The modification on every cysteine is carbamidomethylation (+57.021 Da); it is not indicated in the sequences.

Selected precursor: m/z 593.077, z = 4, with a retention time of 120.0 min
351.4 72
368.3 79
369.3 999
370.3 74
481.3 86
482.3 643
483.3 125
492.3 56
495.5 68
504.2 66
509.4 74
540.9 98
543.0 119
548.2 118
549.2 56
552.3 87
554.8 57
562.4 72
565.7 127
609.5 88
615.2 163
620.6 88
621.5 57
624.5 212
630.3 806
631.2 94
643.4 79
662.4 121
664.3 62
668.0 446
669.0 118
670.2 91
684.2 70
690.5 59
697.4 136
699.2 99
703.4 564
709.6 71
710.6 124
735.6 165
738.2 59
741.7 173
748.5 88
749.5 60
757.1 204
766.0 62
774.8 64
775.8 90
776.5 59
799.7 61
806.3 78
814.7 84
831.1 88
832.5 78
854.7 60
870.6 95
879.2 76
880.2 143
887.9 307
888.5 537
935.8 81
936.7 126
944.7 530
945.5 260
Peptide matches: {"FDVQLK[Label:13C(6)15N(2)]DLEK[Label:13C(6)15N(2)]WQNNLLPSR[Label:13C(6)15N(4)]": "98%"}
Calculated mass: 2368.2749 Da
Intensity explained: 46%
Bonds covered: 6 of 18
From protein: Small ribosomal subunit protein uS8 (RPS15A, P62244)
Residues: 79-97
Protein's organism: Homo sapiens
Measured neutral mass: 2368.279 Da
Order not shown by the fragments: V3-N13, P17-R19
Explained peaks:
mz,ion
369.3,y3
482.3,y4
483.3,y4 isotope
630.3,b15^3
668.0,b16^3
703.4,y17^3
741.7,y18^3
831.1,b13^2
887.9,b14^2
944.7,b15^2

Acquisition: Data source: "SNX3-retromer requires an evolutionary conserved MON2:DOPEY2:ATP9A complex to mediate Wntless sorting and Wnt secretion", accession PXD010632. Origin (species): Homo sapiens. SILAC-labelled (light/medium/heavy) RPE-1 cells lysed in NP40 buffer; GFP nanotrap immunoisolation; pooled beads eluted in LDS buffer; SDS-PAGE separation; LC-MS/MS on LTQ Orbitrap Velos. Sample details: strain: RPE-1; material: cell lysate; extract: GFP nanotrap immunoprecipitation; silac channels: GFP (light), GFP-SNX3 (medium), GFP-SNX12 (heavy). Peptides were produced with trypsin as the protease. The spectra come from LTQ Orbitrap Velos, and fragmentation was by CID. MS2 resolution: low (0.5 m/z tolerance).